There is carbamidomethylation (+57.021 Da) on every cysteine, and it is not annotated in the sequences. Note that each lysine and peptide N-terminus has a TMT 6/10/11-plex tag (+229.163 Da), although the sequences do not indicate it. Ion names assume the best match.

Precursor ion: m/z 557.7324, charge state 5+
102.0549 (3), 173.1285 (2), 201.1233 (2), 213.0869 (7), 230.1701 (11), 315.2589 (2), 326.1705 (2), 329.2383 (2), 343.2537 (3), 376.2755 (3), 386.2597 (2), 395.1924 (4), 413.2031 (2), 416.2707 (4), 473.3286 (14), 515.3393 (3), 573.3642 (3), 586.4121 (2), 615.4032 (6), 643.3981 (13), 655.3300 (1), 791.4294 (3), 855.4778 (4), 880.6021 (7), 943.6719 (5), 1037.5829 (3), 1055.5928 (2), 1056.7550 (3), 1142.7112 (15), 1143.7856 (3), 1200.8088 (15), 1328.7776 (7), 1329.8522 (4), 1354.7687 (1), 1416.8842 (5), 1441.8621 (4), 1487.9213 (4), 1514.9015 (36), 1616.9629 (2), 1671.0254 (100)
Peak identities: 376.2755 is y1 +K, 473.3286 is y2 +P, 586.4121 is y3 +L, 943.6719 is y4 +K, 1056.7550 is y5 +I, 1143.7856 is y6 +S, 1200.8088 is y7 +G, 1329.8522 is y8 +E, 1416.8842 is y9 +S, 1487.9213 is y10 +A, 1616.9629 is y11 +E, 329.2383 is b1 +V, 416.2707 is b2 +S, 515.3393 is b3 +V, 643.3981 is b5 +GA, 855.4778 is b7 +PD, 1055.5928 is b9 +LS, 1037.5829 is b9-H2O, 615.4032 is a5, 326.1705 is internal-PDL, 413.2031 is internal-PDLS, 655.3300 is internal-PDLSLE, 102.0549 is imm. E, 230.1701 is cleaved tag
Match: VSVGAPDLSLEASEGSIKLPK - 0.99
Mods: only the fixed ones | Molecular formula: C116[13C]12H217N26[15N]3O38 | Share of listed intensity explained: 37% | Protein: Neuroblast differentiation-associated protein AHNAK (AHNAK, Q09666) | Protein positions: 5385-5405 | Protein's organism: Homo sapiens | Precursor neutral mass: 2783.626 Da

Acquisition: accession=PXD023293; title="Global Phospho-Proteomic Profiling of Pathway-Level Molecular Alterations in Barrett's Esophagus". Sample organism: Homo sapiens. Biopsies lysed in 8 M urea, homogenized, reduced/alkylated, trypsin digested, TMT-11plex labelled and pooled; offline reverse-phase fractionation (discovery cohort); TiO2 phosphopeptide enrichment; Easy nLC 1200 nanoflow LC on Q Exactive HF-X, HCD; MaxQuant search. Conditions of this sample: material: esophageal biopsy; multiplexed: Barrett's esophagus, paired adjacent normal and non-Barrett's control biopsies. Digest: trypsin. Acquired on Q Exactive HF-X. The software merged each recognised isotope cluster into one peak at charge 1.